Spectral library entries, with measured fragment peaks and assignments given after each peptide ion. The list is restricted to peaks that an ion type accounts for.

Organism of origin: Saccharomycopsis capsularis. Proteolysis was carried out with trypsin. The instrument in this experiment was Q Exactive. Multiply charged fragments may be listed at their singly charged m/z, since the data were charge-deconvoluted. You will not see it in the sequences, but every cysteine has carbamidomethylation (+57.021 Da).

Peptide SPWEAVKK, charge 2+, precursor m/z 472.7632
102.055/5.41 "immonium E"
129.102/100.00 "y1-H2O"
130.086/30.69 "y1-NH3"
147.112/33.50 "y1"
157.096/48.97 "a2"
159.091/35.01 "immonium W"
185.091/19.85 "b2"
257.196/5.49 "y2-H2O"
275.207/15.43 "y2"
372.205/7.62 "y6-NH3++"
387.164/15.09 "internal WEA"
413.181/5.97 "internal PWE"
445.315/12.51 "y4"
556.343/6.50 "y5-H2O"
574.352/20.03 "y5"
760.430/37.01 "y6"
857.486/43.46 "y7"
Chance of being right: 0.99

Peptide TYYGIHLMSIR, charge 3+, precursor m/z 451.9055
110.071/50.83 "immonium H"
136.074/84.03 "immonium Y"
158.091/9.80 "y1-NH3"
175.117/18.95 "y1"
237.121/100.00 "a2"
288.201/5.52 "y2"
308.169/7.53 "internal GIH"
375.233/8.39 "y3"
384.155/3.40 "internal YYG"
435.251/3.39 "y7++"
463.762/3.43 "y8++"
506.271/40.92 "y4"
619.354/46.88 "y5"
756.412/62.89 "y6"
926.525/3.48 "y8"
1089.570/20.30 "y9"
Chance of being right: 0.99

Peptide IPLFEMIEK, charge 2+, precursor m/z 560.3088
120.081/22.80 "immonium F"
129.102/30.43 "y1-H2O"
130.086/18.77 "y1-NH3"
147.112/27.13 "y1"
183.148/99.11 "a2"
211.143/50.57 "b2"
215.139/3.52 "internal IE-CO"
233.165/6.93 "internal LF-CO"
243.134/13.41 "internal IE"
258.146/13.83 "y2-H2O"
261.159/5.61 "internal LF"
276.156/12.83 "y2"
277.118/13.34 "internal FE"
358.213/6.75 "internal PLF"
374.173/5.96 "internal EMI"
389.242/8.37 "y3"
390.200/8.58 "internal LFE"
408.159/13.56 "internal FEM"
487.256/13.22 "internal PLFE"
520.279/13.97 "y4"
521.244/6.04 "internal LFEM"
618.298/14.11 "internal PLFEM"
649.323/10.71 "y5"
731.380/7.11 "b6"
796.387/100.00 "y6"
909.470/51.40 "y7"
1006.524/84.35 "y8"
Chance of being right: 0.99

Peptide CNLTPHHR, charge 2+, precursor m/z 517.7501
110.071/13.96 "immonium H"
112.087/6.03 "immonium R-NH3"
133.043/48.06 "a1"
157.108/5.36 "y1-H2O"
158.092/4.03 "y1-NH3"
175.119/39.97 "y1"
228.134/4.86 "internal NL"
235.119/8.25 "internal PH"
257.069/5.86 "b2-H2O"
258.053/16.96 "b2-NH3"
273.649/7.53 "y4++"
275.080/71.32 "b2"
295.151/8.96 "y2-NH3"
312.177/18.83 "y2"
360.170/6.16 "a3"
371.138/2.96 "b3-NH3"
388.163/17.42 "b3"
432.203/3.10 "y3-NH3"
449.237/5.74 "y3"
529.260/4.21 "y4-NH3"
546.287/100.00 "y4"
647.335/31.84 "y5"
760.415/22.45 "y6"
874.461/2.86 "y7"
Chance of being right: 0.99

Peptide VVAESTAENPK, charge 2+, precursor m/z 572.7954
129.102/17.35 "y1-H2O"
130.086/4.90 "y1-NH3"
143.118/5.96 "internal VA-CO"
147.111/12.34 "y1"
155.081/7.64 "internal TA-H2O"
171.113/5.94 "internal VA"
171.148/100.00 "a2"
173.093/7.34 "internal TA"
189.087/6.00 "internal ST"
199.143/45.79 "b2"
201.086/13.34 "internal AE"
226.156/2.68 "y2-H2O"
244.165/15.01 "y2"
270.181/6.06 "b3"
288.118/3.65 "internal AES"
341.182/6.17 "y3-NH3"
358.208/5.72 "y3"
371.229/3.82 "a4"
389.163/1.99 "internal AEST"
399.219/1.99 "b4"
487.251/2.46 "y4"
558.290/6.03 "y5"
659.337/5.47 "y6"
746.365/20.11 "y7"
875.407/9.77 "y8"
946.443/47.95 "y9"
Chance of being right: 0.99

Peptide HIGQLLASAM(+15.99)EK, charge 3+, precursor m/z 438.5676
102.055/4.24 "immonium E"
104.053/4.04 "immonium M"
110.071/50.54 "immonium H"
129.102/26.81 "y1-H2O"
130.086/14.88 "y1-NH3"
131.081/5.93 "internal AS-CO"
143.118/13.29 "internal IG-CO"
147.112/20.04 "y1"
159.077/7.39 "internal AS"
171.113/2.77 "internal IG"
212.103/5.71 "internal ASA-H2O"
223.155/33.20 "a2"
230.114/6.64 "internal ASA"
251.149/45.26 "b2"
258.145/12.46 "y2-H2O"
276.155/9.27 "y2"
277.087/5.99 "internal M(+15.99)E"
290.161/6.65 "b3-H2O"
299.171/7.31 "internal IGQ"
308.171/7.17 "b3"
359.193/9.86 "y3-CH4SO"
408.235/7.19 "a4"
423.190/13.20 "y3"
426.269/5.56 "internal QLLA"
430.231/5.65 "y4-CH4SO"
436.229/100.00 "b4"
494.226/10.25 "y4"
517.259/19.65 "y5-CH4SO"
521.317/28.10 "a5"
549.312/91.99 "b5"
581.259/23.56 "y5"
588.297/56.30 "y6-CH4SO"
652.294/45.29 "y6"
662.392/5.83 "b6"
Chance of being right: 0.99